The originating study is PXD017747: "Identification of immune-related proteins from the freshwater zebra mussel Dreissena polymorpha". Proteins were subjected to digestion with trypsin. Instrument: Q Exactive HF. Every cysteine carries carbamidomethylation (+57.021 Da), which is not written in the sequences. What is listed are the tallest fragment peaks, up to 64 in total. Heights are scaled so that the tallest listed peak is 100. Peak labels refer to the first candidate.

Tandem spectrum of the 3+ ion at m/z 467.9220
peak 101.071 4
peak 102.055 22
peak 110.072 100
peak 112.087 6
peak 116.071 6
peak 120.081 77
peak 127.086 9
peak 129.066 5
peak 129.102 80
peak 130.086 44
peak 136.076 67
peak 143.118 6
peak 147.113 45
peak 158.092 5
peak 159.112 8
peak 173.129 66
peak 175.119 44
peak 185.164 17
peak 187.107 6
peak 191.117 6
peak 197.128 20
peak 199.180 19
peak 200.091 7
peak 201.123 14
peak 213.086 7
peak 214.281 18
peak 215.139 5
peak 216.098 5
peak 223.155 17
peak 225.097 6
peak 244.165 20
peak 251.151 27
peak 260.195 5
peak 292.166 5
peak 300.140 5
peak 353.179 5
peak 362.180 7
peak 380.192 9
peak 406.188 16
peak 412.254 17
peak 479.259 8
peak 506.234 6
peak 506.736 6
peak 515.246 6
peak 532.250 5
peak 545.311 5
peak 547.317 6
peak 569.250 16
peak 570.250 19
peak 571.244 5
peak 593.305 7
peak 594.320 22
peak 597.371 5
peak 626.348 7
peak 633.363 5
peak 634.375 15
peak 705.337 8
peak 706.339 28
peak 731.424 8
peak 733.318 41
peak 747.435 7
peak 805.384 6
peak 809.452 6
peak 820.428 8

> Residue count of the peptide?
12 residues long.

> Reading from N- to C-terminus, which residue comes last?
Lysine [K].

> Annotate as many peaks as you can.
- 110.072: imm. H
- 129.102: y1-H2O
- 147.113: y1
- 130.086: y1-NH3
- 251.151: b2
- 102.055: imm. E
- 223.155: a2
- 380.192: b3
- 479.259: b4
- 593.305: b5
- 362.180: b3-H2O
- 506.736: b9-H2O²⁺ iso1
- 506.234: b9-H2O²⁺
- 805.384: b7
- 809.452: y7
- 515.246: b9²⁺
- 260.195: y2
- 597.371: y5

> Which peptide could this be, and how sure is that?
1) HLEVNPDHSIIK (confidence 99%)

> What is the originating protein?
Histidine kinase/HSP90-like ATPase domain-containing protein (DPMN_094843, A0A9D4L5F0), residues 623 to 634.